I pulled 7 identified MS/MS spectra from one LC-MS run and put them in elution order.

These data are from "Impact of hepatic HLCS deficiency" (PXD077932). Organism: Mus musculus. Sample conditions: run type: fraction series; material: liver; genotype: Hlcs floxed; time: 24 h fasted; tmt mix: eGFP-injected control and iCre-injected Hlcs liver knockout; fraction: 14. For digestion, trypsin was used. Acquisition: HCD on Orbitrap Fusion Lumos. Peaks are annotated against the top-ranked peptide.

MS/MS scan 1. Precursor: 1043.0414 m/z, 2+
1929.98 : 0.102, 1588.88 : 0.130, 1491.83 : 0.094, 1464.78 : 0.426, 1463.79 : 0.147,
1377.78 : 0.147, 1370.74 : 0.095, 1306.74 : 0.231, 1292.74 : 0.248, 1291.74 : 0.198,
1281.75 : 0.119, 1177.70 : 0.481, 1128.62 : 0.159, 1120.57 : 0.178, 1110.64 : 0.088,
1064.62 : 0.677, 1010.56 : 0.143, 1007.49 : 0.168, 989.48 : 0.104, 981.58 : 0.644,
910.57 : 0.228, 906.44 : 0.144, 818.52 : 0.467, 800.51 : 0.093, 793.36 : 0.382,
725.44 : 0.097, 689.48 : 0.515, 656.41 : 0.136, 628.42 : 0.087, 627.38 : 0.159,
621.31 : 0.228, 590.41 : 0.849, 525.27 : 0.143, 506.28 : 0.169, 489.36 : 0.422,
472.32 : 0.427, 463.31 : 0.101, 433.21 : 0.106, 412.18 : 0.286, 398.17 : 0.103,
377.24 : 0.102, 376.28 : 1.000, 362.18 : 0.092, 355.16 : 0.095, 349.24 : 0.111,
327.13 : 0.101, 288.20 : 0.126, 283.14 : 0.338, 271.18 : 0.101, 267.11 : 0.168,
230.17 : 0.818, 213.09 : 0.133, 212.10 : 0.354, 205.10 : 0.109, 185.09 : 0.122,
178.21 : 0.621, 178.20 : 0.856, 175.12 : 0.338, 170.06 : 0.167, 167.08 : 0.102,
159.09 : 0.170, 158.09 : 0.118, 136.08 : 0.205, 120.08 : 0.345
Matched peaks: 230.17 tag ion, 472.32 y4, 793.36 b5, 120.08 imm(F), 175.12 y1, 621.31 b3, 136.08 imm(Y), 1120.57 b8, 506.28 b2, 1007.49 b7, 906.44 b6, 288.20 y2, 158.09 y1-NH3, 349.24 a1, 989.48 b7-H2O, 377.24 b1, 271.18 y2-NH3
Proposed peptide: (tmt)-FEDGDLTLYQSN(deam)AILR
Match probability: 0.95
Modifications: a TMT 6/10/11-plex tag on the N-terminus and deamidation on N12
Elemental formula: C90[13C]4H146N21[15N]O31
Calculated monoisotopic mass: 2084.0629 Da
Matched intensity: 25%

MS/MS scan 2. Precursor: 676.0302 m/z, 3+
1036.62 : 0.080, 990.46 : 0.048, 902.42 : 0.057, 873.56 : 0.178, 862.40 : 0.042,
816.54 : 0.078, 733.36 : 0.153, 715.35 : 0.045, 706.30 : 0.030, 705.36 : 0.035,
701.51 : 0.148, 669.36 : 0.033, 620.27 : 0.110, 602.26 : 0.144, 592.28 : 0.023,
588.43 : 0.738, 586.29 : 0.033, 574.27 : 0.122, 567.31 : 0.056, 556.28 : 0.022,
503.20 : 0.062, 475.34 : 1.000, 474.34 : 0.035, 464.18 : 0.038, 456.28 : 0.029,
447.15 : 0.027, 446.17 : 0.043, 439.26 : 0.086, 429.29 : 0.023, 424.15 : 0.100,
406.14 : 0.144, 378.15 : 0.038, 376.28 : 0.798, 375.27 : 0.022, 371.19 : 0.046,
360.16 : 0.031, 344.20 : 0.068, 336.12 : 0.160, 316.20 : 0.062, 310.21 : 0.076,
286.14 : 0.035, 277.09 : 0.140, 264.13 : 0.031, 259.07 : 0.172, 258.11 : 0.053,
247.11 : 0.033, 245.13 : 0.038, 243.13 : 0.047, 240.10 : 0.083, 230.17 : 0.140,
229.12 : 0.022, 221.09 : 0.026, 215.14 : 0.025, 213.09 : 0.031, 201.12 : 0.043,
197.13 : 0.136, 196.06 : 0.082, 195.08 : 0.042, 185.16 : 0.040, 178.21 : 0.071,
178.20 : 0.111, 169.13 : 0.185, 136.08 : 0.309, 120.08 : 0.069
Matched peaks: 475.34 y2, 376.28 y1, 588.43 y3, 136.08 imm(Y), 169.13 int PV-CO, 873.56 y6, 259.07 b2-H2O, 336.12 int YGD, 733.36 b6, 701.51 y4, 406.14 b3-H2O, 602.26 b5-H2O, 277.09 b2, 230.17 tag ion, 197.13 int PV, 620.27 b5, 424.15 b3, 439.26 int PVIE, 240.10 int EQ-H2O, 1036.62 y7, 816.54 y5, 310.21 int PVI, 120.08 imm(F), 344.20 int FPV, 503.20 b4-H2O, 567.31 int PVIEQ, 258.11 int EQ, 990.46 b8, 243.13 int IE, 371.19 int IEQ, 715.35 b6-H2O, 201.12 int DI-CO, 862.40 b7, 245.13 int FP, 464.18 int QYGD, 705.36 a6, 286.14 int GDI, 669.36 b6-CH4SO, 213.09 b2-CH4SO, 360.16 b3-CH4SO, 221.09 int YG, 215.14 int IE-CO, 592.28 a5, 556.28 b5-CH4SO, 229.12 int DI
Proposed peptide: EM(ox)FPVIEQYGDILVK(tmt)
Match probability: 0.99
Modifications: oxidation on M2 and a TMT 6/10/11-plex tag on K15
Elemental formula: C91[13C]4H149N18[15N]O27S
Calculated monoisotopic mass: 2025.0696 Da
Matched intensity: 87%

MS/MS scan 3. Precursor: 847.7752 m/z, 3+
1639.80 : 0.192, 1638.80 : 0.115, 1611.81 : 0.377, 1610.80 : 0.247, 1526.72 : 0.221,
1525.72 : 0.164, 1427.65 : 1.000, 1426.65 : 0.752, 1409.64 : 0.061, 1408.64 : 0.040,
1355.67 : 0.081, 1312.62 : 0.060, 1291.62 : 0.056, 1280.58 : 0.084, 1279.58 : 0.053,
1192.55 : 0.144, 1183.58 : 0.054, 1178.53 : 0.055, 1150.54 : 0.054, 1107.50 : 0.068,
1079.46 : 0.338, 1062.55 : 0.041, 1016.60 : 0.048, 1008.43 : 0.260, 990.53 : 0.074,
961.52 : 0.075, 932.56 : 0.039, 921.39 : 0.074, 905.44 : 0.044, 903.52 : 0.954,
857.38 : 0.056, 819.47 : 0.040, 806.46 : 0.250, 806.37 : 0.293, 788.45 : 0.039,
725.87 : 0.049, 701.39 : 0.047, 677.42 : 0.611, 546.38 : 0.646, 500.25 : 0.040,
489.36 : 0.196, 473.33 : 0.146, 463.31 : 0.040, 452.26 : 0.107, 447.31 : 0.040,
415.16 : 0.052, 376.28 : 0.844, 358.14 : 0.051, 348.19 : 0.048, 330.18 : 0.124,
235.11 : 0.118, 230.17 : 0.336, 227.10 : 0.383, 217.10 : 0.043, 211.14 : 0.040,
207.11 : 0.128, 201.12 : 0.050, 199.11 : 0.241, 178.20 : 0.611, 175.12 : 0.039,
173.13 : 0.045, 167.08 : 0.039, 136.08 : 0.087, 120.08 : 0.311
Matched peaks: 1427.65 b12 13C, 903.52 y6, 376.28 y1, 1426.65 b12, 546.38 y3, 677.42 y4, 227.10 int PE, 1611.81 a14 13C, 230.17 tag ion, 120.08 imm(F), 806.46 y5, 1610.80 a14, 199.11 int PE-CO, 1526.72 b13 13C, 489.36 y2, 1639.80 b14 13C, 1525.72 b13, 207.11 a2, 330.18 b3-H2O, 235.11 b2, 1638.80 b14, 452.26 y6²⁺, 136.08 imm(Y), 1409.64 b12-H2O 13C, 415.16 int PEMG, 358.14 int PEM, 201.12 int SI, 1016.60 y7, 348.19 b3, 173.13 int SI-CO, 217.10 b2-H2O, 1408.64 b12-H2O, 211.14 int LP, 788.45 y5-H2O
Proposed peptide: FSIASDYRLEEDVLPEMGIK(tmt)
Match probability: 0.99
Modifications: a TMT 6/10/11-plex tag on K20
Elemental formula: C111[13C]4H182N25[15N]O36S
Calculated monoisotopic mass: 2540.3035 Da
Matched intensity: 74%

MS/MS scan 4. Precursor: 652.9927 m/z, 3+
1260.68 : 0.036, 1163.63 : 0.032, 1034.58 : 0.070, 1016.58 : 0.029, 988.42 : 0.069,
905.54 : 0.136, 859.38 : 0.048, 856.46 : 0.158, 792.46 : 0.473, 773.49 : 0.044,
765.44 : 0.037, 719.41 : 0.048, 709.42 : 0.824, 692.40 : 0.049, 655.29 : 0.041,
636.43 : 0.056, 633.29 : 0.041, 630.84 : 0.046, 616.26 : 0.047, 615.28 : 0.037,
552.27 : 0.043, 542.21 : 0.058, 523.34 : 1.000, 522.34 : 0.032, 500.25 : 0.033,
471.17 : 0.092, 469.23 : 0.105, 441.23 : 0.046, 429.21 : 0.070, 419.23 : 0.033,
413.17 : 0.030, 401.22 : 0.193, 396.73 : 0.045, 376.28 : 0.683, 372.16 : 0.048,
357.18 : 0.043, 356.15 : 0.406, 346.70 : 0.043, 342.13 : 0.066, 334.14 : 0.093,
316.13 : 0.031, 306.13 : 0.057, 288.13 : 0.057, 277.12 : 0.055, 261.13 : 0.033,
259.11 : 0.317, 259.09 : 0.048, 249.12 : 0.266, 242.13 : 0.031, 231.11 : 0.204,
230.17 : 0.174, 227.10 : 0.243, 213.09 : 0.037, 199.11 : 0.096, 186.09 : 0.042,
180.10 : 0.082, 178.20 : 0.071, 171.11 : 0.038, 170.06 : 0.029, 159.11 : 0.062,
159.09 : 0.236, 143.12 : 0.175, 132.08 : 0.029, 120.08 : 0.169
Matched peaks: 523.34 y2, 709.42 y3, 376.28 y1, 792.46 y4-CH4SO, 356.15 int PEE, 259.11 b2-H2O, 249.12 a2, 227.10 int PE, 159.09 imm(W), 143.12 int GI-CO, 230.17 tag ion, 120.08 imm(F), 856.46 y4, 905.54 y5-CH4SO, 469.23 int PEEI, 199.11 int PE-CO, 334.14 b3, 471.17 int DPEE, 1034.58 y6-CH4SO, 429.21 b4-H2O, 988.42 b9, 342.13 int DPE, 277.12 b2, 692.40 y3-NH3, 859.38 b8, 259.09 int EE, 616.26 int PEEIM(ox), 346.70 y3-NH3²⁺, 357.18 int GIAD, 633.29 b6, 171.11 int GI, 213.09 int DP, 615.28 b6-H2O, 1260.68 y8-CH4SO, 261.13 int IM(ox), 500.25 b5-H2O, 1163.63 y7-CH4SO, 316.13 b3-H2O, 413.17 int ADPE
Proposed peptide: EFGIADPEEIM(ox)WFK(tmt)
Match probability: 0.99
Modifications: oxidation on M11 and a TMT 6/10/11-plex tag on K14
Elemental formula: C89[13C]4H134N17[15N]O26S
Calculated monoisotopic mass: 1955.9542 Da
Matched intensity: 82%

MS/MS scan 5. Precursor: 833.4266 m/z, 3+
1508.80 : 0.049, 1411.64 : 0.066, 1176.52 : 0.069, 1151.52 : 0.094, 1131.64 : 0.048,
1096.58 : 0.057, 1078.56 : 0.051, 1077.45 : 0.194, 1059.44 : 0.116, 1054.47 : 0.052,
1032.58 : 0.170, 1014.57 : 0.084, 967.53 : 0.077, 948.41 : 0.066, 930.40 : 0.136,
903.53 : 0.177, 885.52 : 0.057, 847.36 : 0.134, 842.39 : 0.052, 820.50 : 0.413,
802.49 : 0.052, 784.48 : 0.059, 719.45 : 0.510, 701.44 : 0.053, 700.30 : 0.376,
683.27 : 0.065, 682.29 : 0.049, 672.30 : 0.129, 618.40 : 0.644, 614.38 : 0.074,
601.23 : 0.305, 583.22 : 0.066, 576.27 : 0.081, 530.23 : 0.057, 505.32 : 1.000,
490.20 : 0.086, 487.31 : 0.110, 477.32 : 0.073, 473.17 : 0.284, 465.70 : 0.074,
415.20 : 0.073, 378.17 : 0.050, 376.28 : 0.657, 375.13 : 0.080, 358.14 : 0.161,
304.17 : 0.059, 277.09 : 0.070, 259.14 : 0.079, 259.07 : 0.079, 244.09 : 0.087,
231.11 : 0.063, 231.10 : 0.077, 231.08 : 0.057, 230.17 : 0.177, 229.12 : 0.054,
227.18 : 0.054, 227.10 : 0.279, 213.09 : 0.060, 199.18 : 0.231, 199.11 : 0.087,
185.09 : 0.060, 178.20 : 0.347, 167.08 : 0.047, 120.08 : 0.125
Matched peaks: 505.32 y2, 376.28 y1, 618.40 y3, 719.45 y4, 820.50 y5, 700.30 int PEMDQV, 601.23 int PEMDQ, 473.17 int PEMD, 227.10 int PE, 199.18 a2, 903.53 y6-CH4SO, 230.17 tag ion, 1032.58 y7-CH4SO, 358.14 int PEM, 120.08 imm(F), 487.31 y2-H2O, 199.11 int PE-CO, 244.09 int DQ, 375.13 int MDQ, 259.07 int EM(ox)-H2O, 231.10 int TE, 967.53 y6, 277.09 int EM(ox), 213.09 int TE-H2O, 1096.58 y7, 229.12 int EV, 227.18 b2, 701.44 y4-H2O, 802.49 y5-H2O, 1078.56 y7-H2O, 378.17 int FTE, 1508.80 y11-CH4SO, 1131.64 y8-CH4SO
Proposed peptide: LIPEMDQVFTEVEM(ox)TTLEK(tmt)
Match probability: 0.90
Modifications: oxidation on M14 and a TMT 6/10/11-plex tag on K19
Elemental formula: C107[13C]4H181N22[15N]O37S2
Calculated monoisotopic mass: 2497.2535 Da
Matched intensity: 71%

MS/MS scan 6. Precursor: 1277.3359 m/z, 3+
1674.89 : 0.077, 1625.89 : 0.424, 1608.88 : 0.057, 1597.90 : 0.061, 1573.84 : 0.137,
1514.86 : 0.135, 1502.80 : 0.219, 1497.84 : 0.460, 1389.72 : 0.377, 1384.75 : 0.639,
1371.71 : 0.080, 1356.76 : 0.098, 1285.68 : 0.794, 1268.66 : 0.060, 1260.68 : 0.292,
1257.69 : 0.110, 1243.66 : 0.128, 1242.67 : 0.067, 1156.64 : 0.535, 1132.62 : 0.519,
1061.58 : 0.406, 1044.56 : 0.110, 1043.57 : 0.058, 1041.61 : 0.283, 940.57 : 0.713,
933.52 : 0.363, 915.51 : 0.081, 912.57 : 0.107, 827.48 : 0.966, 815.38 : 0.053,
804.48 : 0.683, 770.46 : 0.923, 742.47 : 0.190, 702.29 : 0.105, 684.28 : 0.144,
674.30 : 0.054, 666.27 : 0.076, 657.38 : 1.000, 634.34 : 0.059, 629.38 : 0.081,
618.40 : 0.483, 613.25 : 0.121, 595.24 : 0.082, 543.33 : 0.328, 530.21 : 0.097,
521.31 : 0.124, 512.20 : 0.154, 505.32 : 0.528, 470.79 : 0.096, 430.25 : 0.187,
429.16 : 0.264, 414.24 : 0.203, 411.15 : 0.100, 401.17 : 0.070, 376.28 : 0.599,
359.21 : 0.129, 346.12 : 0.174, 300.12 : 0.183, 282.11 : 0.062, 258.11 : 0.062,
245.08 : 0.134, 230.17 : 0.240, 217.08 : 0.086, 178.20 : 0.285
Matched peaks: 657.38 b4, 827.48 b6, 770.46 b5, 1285.68 b10, 940.57 b7, 804.48 y4, 1384.75 b11, 376.28 y1, 1156.64 b9, 505.32 y2, 1132.62 y7, 618.40 y3, 1497.84 b12, 1625.89 b13, 1061.58 y6, 1389.72 y9, 933.52 y5, 543.33 b3, 1260.68 y8, 1041.61 b8, 429.16 int PSDE, 230.17 tag ion, 1502.80 y10, 742.47 a5, 430.25 b2, 300.12 int PSD, 346.12 int TDE, 1573.84 y11, 245.08 int DE, 359.21 b1, 1243.66 y8-NH3, 1257.69 a10, 1044.56 y6-NH3, 912.57 a7, 1356.76 a11, 530.21 int PSDET, 217.08 int TD, 915.51 y5-H2O, 629.38 a4, 1371.71 y9-H2O, 1674.89 y12, 1242.67 y8-H2O, 258.11 int EQ, 282.11 int PSD-H2O, 1597.90 a13, 1268.66 b10-NH3, 1043.57 y6-H2O, 1608.88 b13-NH3
Proposed peptide: (tmt)-EALNIGLTDEVLQPSDETTALEQAQEWLEK(tmt) selected as M+1
Match probability: 0.99
Modifications: a TMT 6/10/11-plex tag on the N-terminus and a TMT 6/10/11-plex tag on K30
Elemental formula: C162[13C]8H272N38[15N]2O59
Calculated monoisotopic mass: 3827.9722 Da
Matched intensity: 89%

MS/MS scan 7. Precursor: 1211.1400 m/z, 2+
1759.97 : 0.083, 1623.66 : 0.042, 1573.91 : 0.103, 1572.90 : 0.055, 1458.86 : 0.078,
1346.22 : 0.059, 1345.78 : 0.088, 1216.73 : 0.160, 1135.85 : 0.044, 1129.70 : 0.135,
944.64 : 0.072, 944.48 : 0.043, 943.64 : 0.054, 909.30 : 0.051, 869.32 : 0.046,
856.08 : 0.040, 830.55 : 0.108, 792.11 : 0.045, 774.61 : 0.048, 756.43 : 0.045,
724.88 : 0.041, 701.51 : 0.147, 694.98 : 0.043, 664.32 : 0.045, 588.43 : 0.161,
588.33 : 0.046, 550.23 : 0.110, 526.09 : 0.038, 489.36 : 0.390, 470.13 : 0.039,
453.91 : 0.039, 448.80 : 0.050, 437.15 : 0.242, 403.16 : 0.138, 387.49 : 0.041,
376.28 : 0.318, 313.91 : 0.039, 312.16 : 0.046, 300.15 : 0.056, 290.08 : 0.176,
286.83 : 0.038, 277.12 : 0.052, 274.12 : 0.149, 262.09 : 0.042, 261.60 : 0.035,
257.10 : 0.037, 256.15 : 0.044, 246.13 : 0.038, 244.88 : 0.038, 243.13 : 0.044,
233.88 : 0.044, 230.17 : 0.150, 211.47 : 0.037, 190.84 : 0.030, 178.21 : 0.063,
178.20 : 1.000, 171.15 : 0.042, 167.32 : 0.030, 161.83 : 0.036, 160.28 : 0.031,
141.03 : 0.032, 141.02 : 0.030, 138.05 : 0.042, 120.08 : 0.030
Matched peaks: 489.36 y2, 376.28 y1, 437.15 int C(cam)EF, 588.43 y3, 1216.73 y9, 230.17 tag ion, 274.12 b2, 701.51 y4, 403.16 b3, 1129.70 y8, 550.23 b4, 830.55 y5, 1573.91 y12 13C, 1345.78 y10, 1458.86 y11, 300.15 int LGE, 1572.90 y12, 943.64 y6, 246.13 a2, 120.08 imm(F)
Proposed peptide: IC(cam)EFLGENLESGELELVLK(tmt)
Match probability: 0.99
Modifications: carbamidomethylation on C2 and a TMT 6/10/11-plex tag on K19
Elemental formula: C105[13C]4H178N23[15N]O35S
Calculated monoisotopic mass: 2420.2712 Da
Matched intensity: 47%